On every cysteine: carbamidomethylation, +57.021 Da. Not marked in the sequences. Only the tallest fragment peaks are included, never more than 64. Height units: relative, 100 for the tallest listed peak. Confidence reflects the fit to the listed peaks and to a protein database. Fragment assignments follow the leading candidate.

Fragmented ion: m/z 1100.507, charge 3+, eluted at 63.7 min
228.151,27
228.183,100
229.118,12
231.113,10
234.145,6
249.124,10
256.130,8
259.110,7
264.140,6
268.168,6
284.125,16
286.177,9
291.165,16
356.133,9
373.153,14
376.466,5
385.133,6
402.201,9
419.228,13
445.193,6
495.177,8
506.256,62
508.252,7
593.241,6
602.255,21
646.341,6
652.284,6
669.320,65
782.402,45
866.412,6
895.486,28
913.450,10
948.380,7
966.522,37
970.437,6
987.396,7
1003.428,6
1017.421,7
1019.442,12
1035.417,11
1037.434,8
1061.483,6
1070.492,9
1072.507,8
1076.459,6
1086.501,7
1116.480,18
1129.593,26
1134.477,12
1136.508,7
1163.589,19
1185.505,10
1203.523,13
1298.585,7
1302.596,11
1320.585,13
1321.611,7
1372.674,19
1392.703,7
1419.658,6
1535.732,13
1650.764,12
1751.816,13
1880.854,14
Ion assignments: 234.145 y2, 291.165 y3, 419.228 y4, 506.256 y5, 669.320 y6, 782.402 y7, 895.486 y8, 966.522 y9, 1129.593 y10, 1372.674 y12, 1535.732 y13, 1650.764 y14, 1751.816 y15, 1880.854 y16, 948.380 b8, 1035.417 b9, 1134.477 b10, 1320.585 b12, 1419.658 b13, 402.201 y4-NH3, 1116.480 b10-H2O, 602.255 b11-H2O²⁺, 229.118 internal VE, 268.168 internal VSV-H2O, 286.177 internal VSV, 356.133 internal HW(diox), 445.193 internal VETD
Candidate sequences:
#1 SPHW(diox)GSTYSVSVVETDYDQYALLYSQGSK (prob. 0.55)
Neutral mass: 3298.499 Da

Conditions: This one is from Homo sapiens. Digest: trypsin. Fragmentation: HCD.